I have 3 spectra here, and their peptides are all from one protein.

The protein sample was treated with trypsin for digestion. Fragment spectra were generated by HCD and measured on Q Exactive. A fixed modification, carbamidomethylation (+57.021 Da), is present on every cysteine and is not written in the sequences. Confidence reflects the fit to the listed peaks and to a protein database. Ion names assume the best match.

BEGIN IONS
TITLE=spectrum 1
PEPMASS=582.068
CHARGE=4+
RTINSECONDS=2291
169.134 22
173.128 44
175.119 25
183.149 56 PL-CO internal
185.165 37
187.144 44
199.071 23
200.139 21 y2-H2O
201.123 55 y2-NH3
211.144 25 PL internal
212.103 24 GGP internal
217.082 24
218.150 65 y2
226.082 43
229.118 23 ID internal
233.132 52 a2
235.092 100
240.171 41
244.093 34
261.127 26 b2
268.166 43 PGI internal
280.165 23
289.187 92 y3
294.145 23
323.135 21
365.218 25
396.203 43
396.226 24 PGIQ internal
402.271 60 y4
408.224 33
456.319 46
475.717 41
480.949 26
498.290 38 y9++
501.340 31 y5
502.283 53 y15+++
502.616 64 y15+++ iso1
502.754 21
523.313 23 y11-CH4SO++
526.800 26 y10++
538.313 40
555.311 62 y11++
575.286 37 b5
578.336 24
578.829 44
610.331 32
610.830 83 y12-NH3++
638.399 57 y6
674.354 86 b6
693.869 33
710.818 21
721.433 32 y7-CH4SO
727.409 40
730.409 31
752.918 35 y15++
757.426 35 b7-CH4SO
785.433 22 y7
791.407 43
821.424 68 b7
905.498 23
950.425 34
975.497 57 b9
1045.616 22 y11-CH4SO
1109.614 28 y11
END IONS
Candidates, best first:
1. M(ox)IDKAVFPGIQGGPLM(ox)HVIAAK (0.99)

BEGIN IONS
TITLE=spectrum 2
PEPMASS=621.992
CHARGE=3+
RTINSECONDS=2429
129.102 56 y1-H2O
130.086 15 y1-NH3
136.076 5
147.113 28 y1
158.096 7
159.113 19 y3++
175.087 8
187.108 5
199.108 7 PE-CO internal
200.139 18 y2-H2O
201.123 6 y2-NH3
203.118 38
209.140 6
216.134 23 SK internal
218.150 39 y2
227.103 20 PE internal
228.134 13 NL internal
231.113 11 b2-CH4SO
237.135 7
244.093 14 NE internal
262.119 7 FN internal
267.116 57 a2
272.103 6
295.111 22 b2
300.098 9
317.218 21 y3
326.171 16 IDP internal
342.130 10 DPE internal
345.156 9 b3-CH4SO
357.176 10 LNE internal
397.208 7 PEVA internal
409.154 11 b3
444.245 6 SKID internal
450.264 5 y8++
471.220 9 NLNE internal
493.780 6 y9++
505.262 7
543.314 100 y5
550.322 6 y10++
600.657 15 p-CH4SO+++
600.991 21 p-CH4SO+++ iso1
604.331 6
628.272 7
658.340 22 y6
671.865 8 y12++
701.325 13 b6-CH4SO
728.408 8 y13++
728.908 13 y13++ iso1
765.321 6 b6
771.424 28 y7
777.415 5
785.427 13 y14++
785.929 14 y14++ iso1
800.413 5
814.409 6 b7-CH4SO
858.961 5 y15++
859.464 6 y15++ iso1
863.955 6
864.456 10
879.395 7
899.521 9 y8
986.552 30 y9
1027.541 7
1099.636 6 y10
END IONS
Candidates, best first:
1. M(ox)FNLNEISKIDPEVAK (0.99)

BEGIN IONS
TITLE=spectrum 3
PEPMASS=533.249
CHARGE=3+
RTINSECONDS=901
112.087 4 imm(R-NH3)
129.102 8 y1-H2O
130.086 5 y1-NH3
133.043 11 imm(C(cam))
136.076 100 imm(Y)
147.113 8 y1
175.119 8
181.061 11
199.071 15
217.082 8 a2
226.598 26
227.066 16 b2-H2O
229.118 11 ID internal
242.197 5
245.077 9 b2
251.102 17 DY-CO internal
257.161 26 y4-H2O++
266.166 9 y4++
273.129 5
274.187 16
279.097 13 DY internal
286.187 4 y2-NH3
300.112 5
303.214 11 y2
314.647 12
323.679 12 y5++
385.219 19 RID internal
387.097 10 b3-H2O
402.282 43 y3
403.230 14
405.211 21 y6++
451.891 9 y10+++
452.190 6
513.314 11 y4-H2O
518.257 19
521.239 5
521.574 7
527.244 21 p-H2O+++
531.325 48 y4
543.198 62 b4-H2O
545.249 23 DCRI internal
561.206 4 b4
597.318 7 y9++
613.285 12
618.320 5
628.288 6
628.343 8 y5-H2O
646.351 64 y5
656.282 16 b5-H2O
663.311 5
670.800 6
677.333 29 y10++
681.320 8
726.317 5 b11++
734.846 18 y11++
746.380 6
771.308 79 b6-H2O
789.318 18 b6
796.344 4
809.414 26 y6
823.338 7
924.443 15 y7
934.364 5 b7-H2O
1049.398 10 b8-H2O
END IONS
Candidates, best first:
1. EDCRIDYDEVRK (0.99)

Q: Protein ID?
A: Serine hydroxymethyltransferase (glyA, A3DEB1, Acetivibrio thermocellus).

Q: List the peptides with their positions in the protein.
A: MFNLNEISKIDPEVAK (1-16), EDCRIDYDEVRK (149-160), MIDKAVFPGIQGGPLMHVIAAK (248-269).

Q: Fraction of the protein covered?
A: 12% of the sequence (50 out of 412 residues).